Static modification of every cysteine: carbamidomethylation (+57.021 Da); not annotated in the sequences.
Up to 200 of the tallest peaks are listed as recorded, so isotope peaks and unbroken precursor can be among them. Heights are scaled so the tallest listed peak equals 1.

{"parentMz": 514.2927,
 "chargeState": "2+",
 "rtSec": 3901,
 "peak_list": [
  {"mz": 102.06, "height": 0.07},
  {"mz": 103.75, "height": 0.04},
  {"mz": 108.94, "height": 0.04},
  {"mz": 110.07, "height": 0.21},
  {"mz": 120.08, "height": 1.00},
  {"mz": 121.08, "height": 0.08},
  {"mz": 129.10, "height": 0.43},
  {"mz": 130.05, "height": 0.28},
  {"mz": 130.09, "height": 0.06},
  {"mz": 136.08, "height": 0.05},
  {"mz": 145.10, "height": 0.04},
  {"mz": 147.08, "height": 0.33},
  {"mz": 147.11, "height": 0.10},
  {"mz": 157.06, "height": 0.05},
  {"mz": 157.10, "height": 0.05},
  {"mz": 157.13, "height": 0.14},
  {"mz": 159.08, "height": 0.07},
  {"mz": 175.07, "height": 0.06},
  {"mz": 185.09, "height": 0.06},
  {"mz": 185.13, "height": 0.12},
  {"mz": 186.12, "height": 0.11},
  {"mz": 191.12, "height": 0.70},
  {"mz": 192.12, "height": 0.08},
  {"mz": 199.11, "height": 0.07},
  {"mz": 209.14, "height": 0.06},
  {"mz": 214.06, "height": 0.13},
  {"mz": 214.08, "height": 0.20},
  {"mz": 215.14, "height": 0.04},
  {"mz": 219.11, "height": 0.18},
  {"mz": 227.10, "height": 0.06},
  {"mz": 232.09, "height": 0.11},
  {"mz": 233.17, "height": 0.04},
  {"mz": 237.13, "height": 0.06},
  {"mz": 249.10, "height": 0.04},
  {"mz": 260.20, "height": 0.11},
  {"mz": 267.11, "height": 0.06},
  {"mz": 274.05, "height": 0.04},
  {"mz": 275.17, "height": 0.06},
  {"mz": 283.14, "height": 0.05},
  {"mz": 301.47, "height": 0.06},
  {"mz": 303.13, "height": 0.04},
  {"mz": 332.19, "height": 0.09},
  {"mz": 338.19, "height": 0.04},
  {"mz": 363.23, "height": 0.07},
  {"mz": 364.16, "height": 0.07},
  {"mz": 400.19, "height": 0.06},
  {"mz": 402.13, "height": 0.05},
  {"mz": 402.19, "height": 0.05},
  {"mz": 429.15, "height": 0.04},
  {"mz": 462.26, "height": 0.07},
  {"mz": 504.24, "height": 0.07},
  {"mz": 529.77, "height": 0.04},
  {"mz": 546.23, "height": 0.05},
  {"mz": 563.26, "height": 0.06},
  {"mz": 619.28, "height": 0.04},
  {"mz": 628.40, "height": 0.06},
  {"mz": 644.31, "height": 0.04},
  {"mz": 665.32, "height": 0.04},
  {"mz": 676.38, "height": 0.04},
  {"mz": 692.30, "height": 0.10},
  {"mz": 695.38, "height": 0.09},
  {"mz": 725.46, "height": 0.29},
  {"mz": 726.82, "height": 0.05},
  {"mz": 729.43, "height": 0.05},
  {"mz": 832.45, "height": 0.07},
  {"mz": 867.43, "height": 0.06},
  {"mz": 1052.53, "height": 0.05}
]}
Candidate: SSGAPGPLTLK (confident)
Modified residues: none
Chemical formula: C45H78N12O15
Calculated monoisotopic mass: 1026.5710 Da
Intensity explained: 27%
Bond coverage: 6 of 10
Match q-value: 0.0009
Order not shown by the fragments: G6-T9
Peaks accounted for:
y1+ 147.11
y2+ 260.20
y6+ 628.40
y7+ 725.46
y7++ 363.23
b2+ 175.07
b3+ 232.09
b4+ 303.13
y1-H2O+ 129.10
y1-NH3+ 130.09
b2-H2O+ 157.06
b3-H2O+ 214.08
a2+ 147.08
internal GAPG 283.14

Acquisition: The specimen is from Sus scrofa domesticus. Enzymatic digestion was performed using trypsin. Acquisition details: instrument Q Exactive HF, fragmentation HCD.